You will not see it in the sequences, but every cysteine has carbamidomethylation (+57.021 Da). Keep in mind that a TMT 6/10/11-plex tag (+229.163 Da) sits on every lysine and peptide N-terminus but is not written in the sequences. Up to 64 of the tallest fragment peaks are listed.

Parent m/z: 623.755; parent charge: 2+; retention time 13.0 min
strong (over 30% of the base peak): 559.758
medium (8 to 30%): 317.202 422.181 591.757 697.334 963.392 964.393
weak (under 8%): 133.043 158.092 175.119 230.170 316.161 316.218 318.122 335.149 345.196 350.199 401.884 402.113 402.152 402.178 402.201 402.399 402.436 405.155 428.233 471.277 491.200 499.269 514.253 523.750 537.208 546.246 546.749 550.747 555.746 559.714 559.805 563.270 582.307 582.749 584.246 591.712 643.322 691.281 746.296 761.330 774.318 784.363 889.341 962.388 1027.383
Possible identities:
1) DM(ox)AM(ox)DSCR, 99%
PTMs: oxidation on M2 and oxidation on M4
Chemical formula: C43[13C]4H80N13[15N]O19S3
Calculated mass: 1245.4991 Da
Share of listed intensity explained: 36%
Bonds covered: 6 of 7
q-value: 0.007
What each peak is:
133.04 → imm C(cam)
158.09 → y1-NH3
175.12 → y1
230.17 → tag ion
317.20 → a1
318.12 → y2-NH3
335.15 → y2
345.20 → b1
405.16 → y3-NH3
422.18 → y3
428.23 → b2-CH4SO
499.27 → b3-CH4SO
537.21 → y4
563.27 → b3
591.76 → precursor-CH4SO²⁺
691.28 → y6-CH4SO
761.33 → b5-CH4SO

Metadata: The origin of the sample is Rattus norvegicus. Proteins were digested with trypsin. Precursors were fragmented using HCD; instrument: Q Exactive.